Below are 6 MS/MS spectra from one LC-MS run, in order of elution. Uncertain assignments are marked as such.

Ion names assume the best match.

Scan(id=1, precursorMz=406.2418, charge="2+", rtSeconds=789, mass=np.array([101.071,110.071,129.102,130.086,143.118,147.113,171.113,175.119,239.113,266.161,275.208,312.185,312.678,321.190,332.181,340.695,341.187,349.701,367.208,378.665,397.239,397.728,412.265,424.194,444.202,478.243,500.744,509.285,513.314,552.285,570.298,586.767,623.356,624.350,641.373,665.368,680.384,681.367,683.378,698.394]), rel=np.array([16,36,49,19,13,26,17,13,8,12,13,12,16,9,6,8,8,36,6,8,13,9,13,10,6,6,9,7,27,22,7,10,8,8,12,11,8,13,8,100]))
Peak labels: {"147.113": "y1", "275.208": "y2", "412.265": "y3", "513.314": "y4", "641.373": "y5", "321.190": "y5 2+", "698.394": "y6", "349.701": "y6 2+", "171.113": "b2", "665.368": "b6", "129.102": "y1-H2O", "130.086": "y1-NH3", "623.356": "y5-H2O", "624.350": "y5-NH3", "312.185": "y5-H2O 2+", "312.678": "y5-NH3 2+", "680.384": "y6-H2O", "681.367": "y6-NH3", "340.695": "y6-H2O 2+", "341.187": "y6-NH3 2+", "143.118": "a2", "397.239": "precursor-H2O 2+", "397.728": "precursor-NH3 2+", "239.113": "internal TH", "266.161": "internal HK", "367.208": "internal THK", "424.194": "internal GQTH", "101.071": "immonium Q", "110.071": "immonium H"}
Proposed peptide: LGQTHKK, 0.99
Molecular formula: C35H62N12O10; Protein match: Glucose-6-phosphatase catalytic subunit 1 (G6pc1, P35576); Location: 349-355; Specificity: one end was not made by the enzyme

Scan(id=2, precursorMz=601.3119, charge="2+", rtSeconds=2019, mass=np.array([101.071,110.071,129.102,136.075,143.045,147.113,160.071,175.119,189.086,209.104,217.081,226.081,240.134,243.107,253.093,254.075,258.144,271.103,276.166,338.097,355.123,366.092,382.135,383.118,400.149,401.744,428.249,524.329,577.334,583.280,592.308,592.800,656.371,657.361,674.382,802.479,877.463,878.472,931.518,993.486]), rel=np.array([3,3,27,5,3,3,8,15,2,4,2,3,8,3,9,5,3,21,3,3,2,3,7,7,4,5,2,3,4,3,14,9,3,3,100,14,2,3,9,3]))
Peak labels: {"175.119": "y1", "276.166": "y2", "577.334": "y5", "674.382": "y6", "802.479": "y7", "401.744": "y7 2+", "931.518": "y8", "143.045": "b1", "271.103": "b2", "400.149": "b3", "656.371": "y6-H2O", "657.361": "y6-NH3", "253.093": "b2-H2O", "254.075": "b2-NH3", "382.135": "b3-H2O", "383.118": "b3-NH3", "243.107": "a2", "592.308": "precursor-H2O 2+", "592.800": "precursor-NH3 2+", "189.086": "internal ST", "240.134": "internal EK-H2O", "258.144": "internal EK", "101.071": "immonium Q"}
Proposed peptide: (fo)-NQEKPSTLTR, 0.75

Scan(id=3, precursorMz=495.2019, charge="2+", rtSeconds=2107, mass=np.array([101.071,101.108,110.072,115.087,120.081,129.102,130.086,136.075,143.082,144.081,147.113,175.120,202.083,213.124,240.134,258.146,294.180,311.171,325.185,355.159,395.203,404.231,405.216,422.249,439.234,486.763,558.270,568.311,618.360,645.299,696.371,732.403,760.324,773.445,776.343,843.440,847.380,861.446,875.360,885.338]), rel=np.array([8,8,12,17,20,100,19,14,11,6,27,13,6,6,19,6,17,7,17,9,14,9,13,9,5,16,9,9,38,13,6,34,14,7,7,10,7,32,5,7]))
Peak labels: {"175.120": "y1", "395.203": "y3", "558.270": "y4", "645.299": "y5", "760.324": "y6", "875.360": "y7", "202.083": "a2", "136.075": "immonium Y"}
Proposed peptide: NDDSYGYR, 0.90
Molecular formula: C41H56N12O17; Protein match: Sodium/potassium-transporting ATPase subunit beta-1 (Atp1b1, P14094); Location: 163-170; Specificity: one end was not made by the enzyme

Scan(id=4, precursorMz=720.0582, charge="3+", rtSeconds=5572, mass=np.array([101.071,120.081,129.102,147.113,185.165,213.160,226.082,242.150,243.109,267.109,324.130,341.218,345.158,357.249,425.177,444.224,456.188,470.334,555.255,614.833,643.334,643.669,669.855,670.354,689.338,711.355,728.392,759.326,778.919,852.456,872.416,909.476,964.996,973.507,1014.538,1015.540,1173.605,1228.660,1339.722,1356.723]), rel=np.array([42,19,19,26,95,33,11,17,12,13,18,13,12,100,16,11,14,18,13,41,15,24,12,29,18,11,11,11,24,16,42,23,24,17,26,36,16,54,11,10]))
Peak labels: {"147.113": "y1", "357.249": "y3", "470.334": "y4", "1228.660": "y10", "614.833": "y10 2+", "1356.723": "y11", "728.392": "y12 2+", "778.919": "y13 2+", "852.456": "y14 2+", "909.476": "y15 2+", "973.507": "y16 2+", "213.160": "b2", "341.218": "b3", "129.102": "y1-H2O", "669.855": "y11-H2O 2+", "670.354": "y11-NH3 2+", "964.996": "y16-NH3 2+", "185.165": "a2", "242.150": "internal LQ", "243.109": "internal QN", "101.071": "immonium Q", "120.081": "immonium F"}
Proposed peptide: VLQNFTVQPC(pam)KETEIPLK, 0.70

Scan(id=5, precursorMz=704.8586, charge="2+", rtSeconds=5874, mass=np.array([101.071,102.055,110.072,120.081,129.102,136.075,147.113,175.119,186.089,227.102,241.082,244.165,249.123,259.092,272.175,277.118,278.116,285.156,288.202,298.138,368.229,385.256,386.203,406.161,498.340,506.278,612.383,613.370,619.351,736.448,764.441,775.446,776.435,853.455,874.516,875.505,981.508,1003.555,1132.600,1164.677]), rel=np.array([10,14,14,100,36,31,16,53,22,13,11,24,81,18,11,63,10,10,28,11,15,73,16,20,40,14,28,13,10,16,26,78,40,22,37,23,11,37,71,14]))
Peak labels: {"175.119": "y1", "288.202": "y2", "385.256": "y3", "498.340": "y4", "612.383": "y5", "775.446": "y6", "874.516": "y7", "1003.555": "y8", "1132.600": "y9", "277.118": "b2", "406.161": "b3", "368.229": "y3-NH3", "249.123": "a2", "241.082": "internal EE-H2O", "259.092": "internal EE", "278.116": "internal YN", "102.055": "immonium E", "120.081": "immonium F", "136.075": "immonium Y"}
Proposed peptide: FEEQ(deam)VYNIPIR, 0.80; FEEQVYN(deam)IPIR, 0.15
The fragments leave the site open.
Protein match: Cadherin-17 (Cdh17, Q9R100); Location: 734-744

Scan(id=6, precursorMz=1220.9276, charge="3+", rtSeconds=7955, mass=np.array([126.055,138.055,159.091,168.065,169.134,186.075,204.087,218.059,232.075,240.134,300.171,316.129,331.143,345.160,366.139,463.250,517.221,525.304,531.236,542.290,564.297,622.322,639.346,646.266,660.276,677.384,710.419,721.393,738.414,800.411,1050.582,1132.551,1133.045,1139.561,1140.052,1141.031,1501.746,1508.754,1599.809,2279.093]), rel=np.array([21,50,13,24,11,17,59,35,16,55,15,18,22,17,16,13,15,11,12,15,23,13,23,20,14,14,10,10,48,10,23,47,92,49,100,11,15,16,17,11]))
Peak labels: {"463.250": "y4", "564.297": "y5", "677.384": "y6", "1050.582": "y9", "1599.809": "y14", "800.411": "y14 2+", "1139.561": "y19 2+", "218.059": "b2", "331.143": "b3", "517.221": "b4", "646.266": "b5", "525.304": "internal PVSGLA", "159.091": "immonium W"}
Proposed peptide: GC(cam)IWEPVSGLANVPPC(pam)YFPSNHNPYLLTSTQK, 0.35

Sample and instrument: Source organism: Mus musculus. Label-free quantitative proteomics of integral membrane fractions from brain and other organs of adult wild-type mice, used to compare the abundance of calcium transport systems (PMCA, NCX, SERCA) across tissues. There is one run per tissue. Sample details: genotype: wild type; material: intestine; extract: integral membrane fraction (carbonate-extracted); time: adult. Peptides were generated by digestion with trypsin.